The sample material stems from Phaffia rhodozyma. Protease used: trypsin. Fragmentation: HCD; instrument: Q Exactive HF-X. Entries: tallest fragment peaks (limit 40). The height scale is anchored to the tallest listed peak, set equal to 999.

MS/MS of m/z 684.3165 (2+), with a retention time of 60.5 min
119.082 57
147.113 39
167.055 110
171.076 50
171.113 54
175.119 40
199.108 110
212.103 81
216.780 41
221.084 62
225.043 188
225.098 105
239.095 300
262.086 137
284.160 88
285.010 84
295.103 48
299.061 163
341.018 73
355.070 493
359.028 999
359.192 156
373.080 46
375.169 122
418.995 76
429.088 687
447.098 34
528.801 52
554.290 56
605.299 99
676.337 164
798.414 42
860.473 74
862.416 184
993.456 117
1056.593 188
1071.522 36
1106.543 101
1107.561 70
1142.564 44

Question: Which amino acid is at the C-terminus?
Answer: R, arginine.

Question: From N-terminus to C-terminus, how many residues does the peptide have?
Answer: Number of residues: 12.

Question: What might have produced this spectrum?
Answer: TC[+57.0215]LMWAGANSTR (99%)

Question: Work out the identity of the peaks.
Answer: y1 175.12; b2 262.09; b3 375.17; y6 605.30; y7 676.34; y8 862.42; y9 993.46; y10 1106.54

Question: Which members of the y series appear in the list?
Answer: y1, y6, y7, y8, y9 and y10.